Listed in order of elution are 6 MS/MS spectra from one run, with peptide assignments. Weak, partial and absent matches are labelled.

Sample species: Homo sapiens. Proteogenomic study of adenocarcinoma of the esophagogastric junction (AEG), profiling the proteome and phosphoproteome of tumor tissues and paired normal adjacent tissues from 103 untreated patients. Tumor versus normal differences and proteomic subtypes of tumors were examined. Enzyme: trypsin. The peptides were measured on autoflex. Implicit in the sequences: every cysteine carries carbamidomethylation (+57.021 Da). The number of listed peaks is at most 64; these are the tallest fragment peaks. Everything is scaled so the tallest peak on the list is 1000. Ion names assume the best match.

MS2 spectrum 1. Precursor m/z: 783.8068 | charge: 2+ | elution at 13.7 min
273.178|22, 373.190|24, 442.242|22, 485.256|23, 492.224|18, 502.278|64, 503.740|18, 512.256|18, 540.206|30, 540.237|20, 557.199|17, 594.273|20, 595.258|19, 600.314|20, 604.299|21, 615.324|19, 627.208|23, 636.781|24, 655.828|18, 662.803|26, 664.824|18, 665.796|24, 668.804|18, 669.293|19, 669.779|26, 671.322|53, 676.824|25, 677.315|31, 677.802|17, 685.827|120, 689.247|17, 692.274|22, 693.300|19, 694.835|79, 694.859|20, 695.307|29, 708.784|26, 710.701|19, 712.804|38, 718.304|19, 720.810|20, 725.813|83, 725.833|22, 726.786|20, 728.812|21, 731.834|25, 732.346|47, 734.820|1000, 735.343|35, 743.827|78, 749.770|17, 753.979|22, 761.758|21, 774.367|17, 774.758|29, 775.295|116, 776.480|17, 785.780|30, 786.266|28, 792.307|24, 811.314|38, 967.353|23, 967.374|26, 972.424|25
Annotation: y4 = 502.278, b6 = 811.314, y4-NH3 = 485.256, y11-H3PO4++ = 677.315, b8-H3PO4 = 967.353, precursor-H3PO4++ = 734.820, precursor-NH3++ = 775.295
ID: DRTS(+79.97)RDSS(+79.97)PVMR
P(correct): 55%
Not ruled out: DRT(+79.97)SRDSS(+79.97)PVMR 15%; DRTS(+79.97)RDS(+79.97)SPVMR 10%; DRTSRDS(+79.97)S(+79.97)PVMR 10%; something else 10%
Same sequence; the site is what is uncertain.

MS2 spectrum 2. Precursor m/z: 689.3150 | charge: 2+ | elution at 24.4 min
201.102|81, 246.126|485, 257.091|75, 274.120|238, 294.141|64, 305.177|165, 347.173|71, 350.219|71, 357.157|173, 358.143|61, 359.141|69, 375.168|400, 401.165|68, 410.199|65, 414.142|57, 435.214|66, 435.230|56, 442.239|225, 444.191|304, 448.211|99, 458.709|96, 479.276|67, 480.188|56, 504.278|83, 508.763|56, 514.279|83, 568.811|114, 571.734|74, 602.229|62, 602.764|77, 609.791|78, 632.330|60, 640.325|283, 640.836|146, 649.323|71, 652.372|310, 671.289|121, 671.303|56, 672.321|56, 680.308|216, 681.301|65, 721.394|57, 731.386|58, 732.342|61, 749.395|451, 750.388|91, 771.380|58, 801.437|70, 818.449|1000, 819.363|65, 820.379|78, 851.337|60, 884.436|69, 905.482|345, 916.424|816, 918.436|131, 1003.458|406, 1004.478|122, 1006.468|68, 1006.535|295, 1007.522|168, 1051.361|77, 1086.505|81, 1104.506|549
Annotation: y3 +SAK = 305.177, y4 +H = 442.239, y6 +PI = 652.372, y7 +S(+79.97) = 819.363, y7++ = 410.199, y8 +P = 916.424, y8++ = 458.709, y9 +S = 1003.458, y10 +T = 1104.506, b2 +CL = 274.120, b3 +T = 375.168, y7-H3PO4 = 721.394, y8-H3PO4 = 818.449, y9-H3PO4 = 905.482, y10-H3PO4 = 1006.535, y10-H2O = 1086.505, b3-H2O = 357.157, b4-H2O = 444.191, b10-H2O++ = 571.734, a2 = 246.126, a3 = 347.173, precursor-H3PO4++ = 640.325, precursor-H2O++ = 680.308, internal-PIHS = 435.230
ID: CLTSPS(+79.97)PIHSAK
P(correct): 99%

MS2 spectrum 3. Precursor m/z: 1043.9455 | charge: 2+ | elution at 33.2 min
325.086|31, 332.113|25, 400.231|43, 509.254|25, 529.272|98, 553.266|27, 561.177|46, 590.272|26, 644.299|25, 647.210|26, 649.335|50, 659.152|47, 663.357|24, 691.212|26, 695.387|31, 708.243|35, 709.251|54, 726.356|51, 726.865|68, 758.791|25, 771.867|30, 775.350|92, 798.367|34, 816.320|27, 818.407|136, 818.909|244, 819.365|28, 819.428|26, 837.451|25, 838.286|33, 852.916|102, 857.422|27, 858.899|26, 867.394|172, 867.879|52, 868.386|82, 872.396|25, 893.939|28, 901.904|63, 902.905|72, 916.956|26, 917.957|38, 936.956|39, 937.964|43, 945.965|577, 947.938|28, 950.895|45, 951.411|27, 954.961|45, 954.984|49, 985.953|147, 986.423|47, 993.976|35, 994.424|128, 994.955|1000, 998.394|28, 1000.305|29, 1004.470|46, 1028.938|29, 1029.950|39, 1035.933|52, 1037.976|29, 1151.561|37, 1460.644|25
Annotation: y3 +PQR = 400.231, y4 +E = 529.272, y5 +D = 644.299, y7 +GR = 857.422, y13++ = 775.350, y15++ +PS = 867.394, y16++ +S(+79.97) = 950.895, y15-H3PO4++ = 818.407, y16-H3PO4++ = 901.904, b14-H3PO4 = 1460.644, precursor-H3PO4++ = 994.955, y15-H3PO4++ iso1 = 818.909
ID: SVS(+79.97)PSPSVLS(+79.97)EGRDEPQR
P(correct): 50%
Not ruled out: SVS(+79.97)PSPS(+79.97)VLSEGRDEPQR 35%; something else 15%
Same sequence; the site is what is uncertain.

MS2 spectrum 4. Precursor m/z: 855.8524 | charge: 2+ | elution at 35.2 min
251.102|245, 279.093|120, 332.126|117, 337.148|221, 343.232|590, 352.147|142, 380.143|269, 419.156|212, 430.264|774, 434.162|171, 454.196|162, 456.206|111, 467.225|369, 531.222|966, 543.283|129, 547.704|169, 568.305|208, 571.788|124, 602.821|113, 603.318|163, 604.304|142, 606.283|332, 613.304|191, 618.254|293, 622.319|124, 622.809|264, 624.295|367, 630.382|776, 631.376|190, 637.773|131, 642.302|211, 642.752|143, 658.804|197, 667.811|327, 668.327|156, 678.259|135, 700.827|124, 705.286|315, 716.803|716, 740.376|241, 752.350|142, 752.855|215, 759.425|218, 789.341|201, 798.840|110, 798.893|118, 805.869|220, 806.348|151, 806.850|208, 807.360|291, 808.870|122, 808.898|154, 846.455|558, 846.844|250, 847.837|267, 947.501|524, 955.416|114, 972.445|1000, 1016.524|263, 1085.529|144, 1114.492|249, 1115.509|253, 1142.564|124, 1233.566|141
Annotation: y3 +PVK = 343.232, y4 +S = 430.264, y6 +SL = 630.382, y7 +E = 759.425, y8 +S = 846.455, y9 +T = 947.501, y10 +S(+79.97) = 1114.492, y11++ +C = 637.773, y13++ +TG = 716.803, b2 +DY = 279.093, b3 +T = 380.143, y10-H3PO4 = 1016.524, y12-H3PO4 = 1233.566, y13-H3PO4++ = 667.811, b4-H2O = 419.156, a2 = 251.102, a3 = 352.147, precursor-H3PO4++ = 806.850, precursor-H2O++ = 846.844
ID: DYTGCS(+79.97)TSESLSPVK
P(correct): 98%

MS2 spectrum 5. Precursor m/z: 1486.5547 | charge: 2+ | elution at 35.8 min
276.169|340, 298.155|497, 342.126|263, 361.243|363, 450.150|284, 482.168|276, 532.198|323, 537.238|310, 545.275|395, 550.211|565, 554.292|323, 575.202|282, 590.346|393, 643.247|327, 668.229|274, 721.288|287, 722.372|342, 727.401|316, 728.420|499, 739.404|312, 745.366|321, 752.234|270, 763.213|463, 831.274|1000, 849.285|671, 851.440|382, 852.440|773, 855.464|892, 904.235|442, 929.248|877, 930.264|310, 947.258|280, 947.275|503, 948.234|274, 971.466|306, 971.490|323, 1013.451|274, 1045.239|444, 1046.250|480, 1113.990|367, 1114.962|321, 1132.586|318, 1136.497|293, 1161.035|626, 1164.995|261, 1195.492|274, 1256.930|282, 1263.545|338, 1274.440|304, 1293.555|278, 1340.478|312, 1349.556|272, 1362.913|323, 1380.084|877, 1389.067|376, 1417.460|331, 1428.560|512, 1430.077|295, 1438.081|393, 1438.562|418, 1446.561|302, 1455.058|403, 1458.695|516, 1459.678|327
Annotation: y3 +ITK = 361.243, y5 +TQ = 590.346, y6 +H = 727.401, y7 +Q = 855.464, y12 = 1458.695, b6 = 763.213, b8 +S(+79.97)D = 1045.239, b5-H3PO4 = 550.211, b8-H3PO4 = 947.258, b8 iso1 = 1046.250
ID: YS(+79.97)DTTDS(+79.97)DPENEPFDEDQHTQITK
P(correct): 40%
Not ruled out: YSDTT(+79.97)DS(+79.97)DPENEPFDEDQHTQITK 25%; YSDT(+79.97)TDS(+79.97)DPENEPFDEDQHTQITK 10%; something else 25%
Same sequence; the site is what is uncertain.

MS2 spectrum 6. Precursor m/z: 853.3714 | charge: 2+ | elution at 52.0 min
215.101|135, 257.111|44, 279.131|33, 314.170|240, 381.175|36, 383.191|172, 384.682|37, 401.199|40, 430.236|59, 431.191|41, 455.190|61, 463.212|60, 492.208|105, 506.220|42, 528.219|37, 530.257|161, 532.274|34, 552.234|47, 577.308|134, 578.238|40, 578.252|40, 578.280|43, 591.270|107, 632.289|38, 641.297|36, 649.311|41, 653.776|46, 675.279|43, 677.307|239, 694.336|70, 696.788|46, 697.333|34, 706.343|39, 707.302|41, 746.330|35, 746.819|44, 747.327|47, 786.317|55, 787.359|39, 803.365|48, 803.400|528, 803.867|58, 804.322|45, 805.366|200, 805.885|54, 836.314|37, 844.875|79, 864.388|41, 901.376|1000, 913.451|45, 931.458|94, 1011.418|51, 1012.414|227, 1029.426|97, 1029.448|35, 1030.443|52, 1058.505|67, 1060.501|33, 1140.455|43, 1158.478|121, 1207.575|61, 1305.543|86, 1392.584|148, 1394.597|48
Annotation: y4 = 528.219, y5 +F = 675.279, y6 +E = 804.322, y7 +P = 901.376, y8 +Q = 1029.448, y9 +E = 1158.478, y10 +F = 1305.543, y11 +S = 1392.584, y11++ = 696.788, y12++ +V = 746.330, b2 +DV = 215.101, b3 +V = 314.170, b4 +S = 401.199, b6 +FE = 677.307, b7 +Q = 805.366, y4-H3PO4 = 430.236, y5-H3PO4 = 577.308, y6-H3PO4 = 706.343, y6-H2O = 786.317, y7-H3PO4 = 803.400, y8-H3PO4 = 931.458, y8-H2O = 1011.418, y8-NH3 = 1012.414, y8-H2O++ = 506.220, y9-H3PO4 = 1060.501, y9-H2O = 1140.455, y10-H3PO4 = 1207.575, y12-H3PO4++ = 697.333, b4-H2O = 383.191, b5-H2O = 530.257, b7-H2O = 787.359, a6 = 649.311, precursor-NH3++ = 844.875, internal-SFEQ = 492.208
ID: DVVSFEQPEFSVS(+79.97)R
P(correct): 70%
Not ruled out: DVVSFEQPEFS(+79.97)VSR 30%
Same sequence; the site is what is uncertain.